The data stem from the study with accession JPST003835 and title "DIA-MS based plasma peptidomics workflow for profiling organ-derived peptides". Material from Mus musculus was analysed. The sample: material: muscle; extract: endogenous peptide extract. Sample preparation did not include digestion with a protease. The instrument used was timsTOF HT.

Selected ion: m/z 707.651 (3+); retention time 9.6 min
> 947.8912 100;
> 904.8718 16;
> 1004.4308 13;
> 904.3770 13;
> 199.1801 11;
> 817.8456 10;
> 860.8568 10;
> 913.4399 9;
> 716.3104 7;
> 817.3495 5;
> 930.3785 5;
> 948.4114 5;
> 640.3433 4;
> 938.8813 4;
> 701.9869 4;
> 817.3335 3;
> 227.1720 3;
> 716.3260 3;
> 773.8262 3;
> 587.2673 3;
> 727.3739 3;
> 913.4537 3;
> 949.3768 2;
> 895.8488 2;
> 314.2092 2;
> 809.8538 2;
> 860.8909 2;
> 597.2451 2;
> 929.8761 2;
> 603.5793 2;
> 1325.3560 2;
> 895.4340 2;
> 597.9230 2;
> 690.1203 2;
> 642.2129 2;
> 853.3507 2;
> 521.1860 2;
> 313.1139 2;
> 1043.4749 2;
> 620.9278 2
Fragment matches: {"199.1801": "a2", "227.1720": "b2", "314.2092": "b3", "587.2673": "y10++", "640.3433": "y5", "701.9869": "prec-NH3+++", "716.3104": "y13++", "727.3739": "y6", "773.8262": "y14++", "817.3495": "y15++", "817.8456": "y15++ 13C", "860.8568": "y16++", "895.4340": "y8-H2O", "895.8488": "y17-NH3++", "904.3770": "y17++", "904.8718": "y17++ 13C", "913.4399": "y8", "938.8813": "y18-H2O++", "947.8912": "y18++", "1004.4308": "y19++"}
Leading candidate: IISSSSDGSNMEGESSYSKR (99%)
PTMs: none
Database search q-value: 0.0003
Protein: Seminal vesicle secretory protein 4 (Svs4, P18419)
Species: Mus musculus
Observed mass: 2119.931 Da
Residues the ladder does not order: G8-N10, M11-E12, G13-E14, S16-R20